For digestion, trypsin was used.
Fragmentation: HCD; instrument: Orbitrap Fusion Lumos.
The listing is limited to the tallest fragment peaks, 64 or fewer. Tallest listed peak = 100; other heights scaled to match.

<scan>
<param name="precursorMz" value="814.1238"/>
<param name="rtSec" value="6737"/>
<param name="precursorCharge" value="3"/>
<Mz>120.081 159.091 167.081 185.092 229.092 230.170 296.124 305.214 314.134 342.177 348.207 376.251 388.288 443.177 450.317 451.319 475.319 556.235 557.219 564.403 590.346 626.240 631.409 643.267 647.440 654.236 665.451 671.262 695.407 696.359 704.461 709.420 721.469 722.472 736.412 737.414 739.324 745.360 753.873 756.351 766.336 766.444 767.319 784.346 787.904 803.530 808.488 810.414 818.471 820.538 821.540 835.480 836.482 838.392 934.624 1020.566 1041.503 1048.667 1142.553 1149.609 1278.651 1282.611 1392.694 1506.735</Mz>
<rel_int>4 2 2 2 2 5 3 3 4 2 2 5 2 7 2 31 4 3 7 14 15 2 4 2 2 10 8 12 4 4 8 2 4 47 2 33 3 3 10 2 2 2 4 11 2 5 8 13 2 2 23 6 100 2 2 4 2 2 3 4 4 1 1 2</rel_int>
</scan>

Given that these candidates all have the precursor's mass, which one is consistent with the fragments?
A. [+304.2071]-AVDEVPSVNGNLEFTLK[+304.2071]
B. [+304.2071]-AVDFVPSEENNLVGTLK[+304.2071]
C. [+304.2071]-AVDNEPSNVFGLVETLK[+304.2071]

Candidate B: [+304.2071]-AVDFVPSEENNLVGTLK[+304.2071]. The counts of b and y ions that match are 7 for A, 17 for B and 6 for C.

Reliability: 0.99
Labelled peaks:
m/z 120.081: imm. F
m/z 167.081: internal-PS-H2O
m/z 185.092: internal-PS
m/z 229.092: internal-NN
m/z 296.124: internal-PSE-H2O
m/z 305.214: intact tag
m/z 314.134: internal-PSE
m/z 342.177: internal-NNL
m/z 376.251: b1
m/z 443.177: internal-PSEE
m/z 451.319: y1
m/z 475.319: b2
m/z 557.219: internal-PSEEN
m/z 564.403: y2
m/z 590.346: b3
m/z 647.440: y3-H2O
m/z 665.451: y3
m/z 671.262: internal-PSEENN
m/z 704.461: y4-H2O
m/z 709.420: a4
m/z 722.472: y4
m/z 737.414: b4
m/z 803.530: y5-H2O
m/z 808.488: a5
m/z 818.471: b5-H2O
m/z 821.540: y5
m/z 836.482: b5
m/z 934.624: y6
m/z 1020.566: b7
m/z 1048.667: y7
m/z 1149.609: b8
m/z 1278.651: b9
m/z 1392.694: b10
m/z 1506.735: b11